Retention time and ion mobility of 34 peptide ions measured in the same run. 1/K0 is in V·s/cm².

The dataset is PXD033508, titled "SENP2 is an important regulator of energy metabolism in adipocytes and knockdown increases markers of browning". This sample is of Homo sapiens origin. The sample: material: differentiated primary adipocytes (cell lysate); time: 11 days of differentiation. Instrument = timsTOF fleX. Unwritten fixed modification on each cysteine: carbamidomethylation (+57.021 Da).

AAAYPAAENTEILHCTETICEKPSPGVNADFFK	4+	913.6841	46.3	1.018
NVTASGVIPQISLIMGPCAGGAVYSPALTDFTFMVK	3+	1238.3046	80.2	1.144
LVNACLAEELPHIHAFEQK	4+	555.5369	45.9	0.820
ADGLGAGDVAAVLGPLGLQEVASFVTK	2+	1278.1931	80.4	1.355
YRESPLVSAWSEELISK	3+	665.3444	56.2	0.825
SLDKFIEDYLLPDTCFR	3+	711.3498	78.6	0.845
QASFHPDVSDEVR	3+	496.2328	14.7	0.822
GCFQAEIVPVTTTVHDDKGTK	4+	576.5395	26.2	0.829
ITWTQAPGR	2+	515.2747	17.5	0.800
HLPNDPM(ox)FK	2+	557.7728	7.9	0.854
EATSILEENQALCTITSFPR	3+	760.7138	63.7	0.959
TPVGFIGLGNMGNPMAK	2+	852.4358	54.7	1.064
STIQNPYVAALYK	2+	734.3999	43.1	1.044
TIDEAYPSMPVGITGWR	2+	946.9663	55.3	1.100
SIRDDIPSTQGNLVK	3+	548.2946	22.0	0.791
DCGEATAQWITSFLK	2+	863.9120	79.3	1.098
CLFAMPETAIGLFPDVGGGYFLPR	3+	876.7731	80.1	1.145
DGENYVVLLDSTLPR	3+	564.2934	67.9	0.824
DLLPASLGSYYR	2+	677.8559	51.0	0.937
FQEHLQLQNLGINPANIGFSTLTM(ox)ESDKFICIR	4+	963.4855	77.9	1.028
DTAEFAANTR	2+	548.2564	6.8	0.844
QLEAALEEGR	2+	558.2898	14.0	0.871
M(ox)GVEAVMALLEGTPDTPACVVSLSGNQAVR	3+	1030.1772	78.9	1.066
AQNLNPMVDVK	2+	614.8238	23.6	0.904
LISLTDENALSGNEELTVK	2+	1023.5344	46.5	1.166
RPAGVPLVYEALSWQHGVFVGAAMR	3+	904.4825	74.4	1.015
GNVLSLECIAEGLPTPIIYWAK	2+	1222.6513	80.0	1.278
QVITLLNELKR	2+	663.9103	43.4	0.977
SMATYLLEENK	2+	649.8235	38.4	0.928
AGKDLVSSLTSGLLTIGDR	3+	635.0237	71.7	0.832
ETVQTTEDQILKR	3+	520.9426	19.4	0.783
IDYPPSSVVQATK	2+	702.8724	22.9	0.964
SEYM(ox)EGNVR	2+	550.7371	5.1	0.830
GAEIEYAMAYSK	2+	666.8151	30.2	0.966